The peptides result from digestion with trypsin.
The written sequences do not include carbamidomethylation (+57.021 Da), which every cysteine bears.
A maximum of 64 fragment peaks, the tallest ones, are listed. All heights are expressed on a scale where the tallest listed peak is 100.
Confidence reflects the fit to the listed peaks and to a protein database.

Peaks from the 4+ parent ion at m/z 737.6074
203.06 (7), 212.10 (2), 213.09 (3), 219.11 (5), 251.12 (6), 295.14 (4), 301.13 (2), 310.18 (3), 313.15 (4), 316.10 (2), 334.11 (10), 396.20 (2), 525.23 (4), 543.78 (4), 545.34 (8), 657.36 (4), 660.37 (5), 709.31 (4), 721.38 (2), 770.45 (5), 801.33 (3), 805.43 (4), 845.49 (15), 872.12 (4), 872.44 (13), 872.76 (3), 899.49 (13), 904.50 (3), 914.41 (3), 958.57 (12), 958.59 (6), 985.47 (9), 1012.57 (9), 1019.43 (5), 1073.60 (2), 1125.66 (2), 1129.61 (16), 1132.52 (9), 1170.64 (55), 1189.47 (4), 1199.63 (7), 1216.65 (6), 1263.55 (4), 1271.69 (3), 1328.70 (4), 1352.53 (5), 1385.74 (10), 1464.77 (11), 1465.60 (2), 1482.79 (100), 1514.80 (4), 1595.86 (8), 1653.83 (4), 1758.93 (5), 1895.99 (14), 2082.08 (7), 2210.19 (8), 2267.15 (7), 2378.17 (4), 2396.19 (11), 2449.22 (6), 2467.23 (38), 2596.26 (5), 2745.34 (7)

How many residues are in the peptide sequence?
26 amino acid residues.

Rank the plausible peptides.
  SDMFAENAWHYIPGGTPDLGKDKIER (0.99)

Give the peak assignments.
ion	m/z
internal PGG	212.10
internal PD	213.09
internal FA	219.11
internal HY	301.13
internal PGGT	313.15
b3-H2O	316.10
b3	334.11
internal PGGTPD	525.23
y4	545.34
y5	660.37
y6-H2O	770.45
y7	845.49
y8	958.57
y9	1073.60
y10	1170.64
b10	1189.47
y11	1271.69
b11	1352.53
y13	1385.74
y14-H2O	1464.77
b12	1465.60
y14	1482.79
y15	1595.86
y16	1758.93
y17	1895.99
y18	2082.08
y20	2267.15
y21-H2O	2378.17
y21	2396.19
y22-H2O	2449.22
y22	2467.23
y23-H2O	2596.26
y24	2745.34
Likely co-fragmented peptide: KLTSKPSNDDLLEIYALYK (3+), giving y2 310.18, y5 657.36, y7 899.49, y8 1012.57, y9 1125.66, b11 1199.63, y14 1653.83